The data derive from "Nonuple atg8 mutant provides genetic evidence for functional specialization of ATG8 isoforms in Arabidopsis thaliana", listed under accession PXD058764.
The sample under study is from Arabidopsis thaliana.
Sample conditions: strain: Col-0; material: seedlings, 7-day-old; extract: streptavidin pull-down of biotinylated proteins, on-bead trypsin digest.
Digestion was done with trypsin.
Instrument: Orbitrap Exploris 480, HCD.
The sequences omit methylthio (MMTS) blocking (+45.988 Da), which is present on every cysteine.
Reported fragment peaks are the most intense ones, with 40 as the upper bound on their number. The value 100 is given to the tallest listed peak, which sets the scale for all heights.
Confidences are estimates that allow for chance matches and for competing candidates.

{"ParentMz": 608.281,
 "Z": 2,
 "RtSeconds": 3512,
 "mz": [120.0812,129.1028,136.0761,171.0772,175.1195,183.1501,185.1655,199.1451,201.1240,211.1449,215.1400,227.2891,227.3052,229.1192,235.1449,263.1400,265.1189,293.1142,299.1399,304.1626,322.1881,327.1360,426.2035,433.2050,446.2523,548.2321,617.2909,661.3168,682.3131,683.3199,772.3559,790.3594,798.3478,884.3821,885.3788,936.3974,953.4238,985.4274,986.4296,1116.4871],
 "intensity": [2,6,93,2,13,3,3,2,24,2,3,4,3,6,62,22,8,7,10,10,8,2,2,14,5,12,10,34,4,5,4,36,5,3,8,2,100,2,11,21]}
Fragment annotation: 175.1195 (y1+ +R) | 304.1626 (y2+ +E) | 433.2050 (y3+ +E) | 548.2321 (y4+ +D) | 661.3168 (y5+ +L) | 790.3594 (y6+ +E) | 953.4238 (y7+ +Y) | 1116.4871 (y8+ +Y) | 263.1400 (b2+ +VY) | 426.2035 (b3+ +Y) | 772.3559 (y6-H2O+) | 936.3974 (y7-NH3+) | 235.1449 (a2+) | 201.1240 (internal-LD-CO) | 229.1192 (internal-LD) | 265.1189 (internal-YE-CO) | 293.1142 (internal-YE) | 299.1399 (internal-YY-CO) | 327.1360 (internal-YY) | 136.0761 (imm. Y)
Match: VYYELDEER
ID confidence: high
Formula: C54H78N12O20
Theoretical neutral mass: 1214.5455 Da